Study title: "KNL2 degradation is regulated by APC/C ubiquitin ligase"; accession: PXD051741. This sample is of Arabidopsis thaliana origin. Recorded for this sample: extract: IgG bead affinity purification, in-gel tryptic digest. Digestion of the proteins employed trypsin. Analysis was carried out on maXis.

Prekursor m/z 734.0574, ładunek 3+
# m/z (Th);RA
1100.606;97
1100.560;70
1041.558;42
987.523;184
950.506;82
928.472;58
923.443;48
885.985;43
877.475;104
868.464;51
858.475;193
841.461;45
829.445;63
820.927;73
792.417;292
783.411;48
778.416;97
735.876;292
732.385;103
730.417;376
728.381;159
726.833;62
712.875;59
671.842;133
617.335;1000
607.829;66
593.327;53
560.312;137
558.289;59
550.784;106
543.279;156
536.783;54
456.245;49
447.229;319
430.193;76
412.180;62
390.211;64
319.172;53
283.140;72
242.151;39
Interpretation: GDKEISKDQVLEQLGLGASGR
Certainty: 99%
Mods: none; Calculated mass: 2199.1495 Da; Precursor error: +0.4 ppm; Share of listed intensity explained: 87%
Annotation:
QL internal: 242.151
b3-18: 283.140
y3: 319.172
y4: 390.211
b4-18: 412.180
b4: 430.193
y5: 447.229
DQVL internal: 456.245
b5: 543.279
b10^2: 550.784
y6: 560.312
y7: 617.335
b12^2: 671.842
y14-18^2: 712.875
precursor-17^3: 728.381
y8: 730.417
b13^2: 735.876
b14-18^2: 783.411
b14^2: 792.417
b15^2: 820.927
y16^2: 829.445
y9-17: 841.461
y9: 858.475
b16-18^2: 868.464
b16^2: 877.475
y17^2: 885.985
y18^2: 950.506
y10: 987.523
b10: 1100.560
y11: 1100.606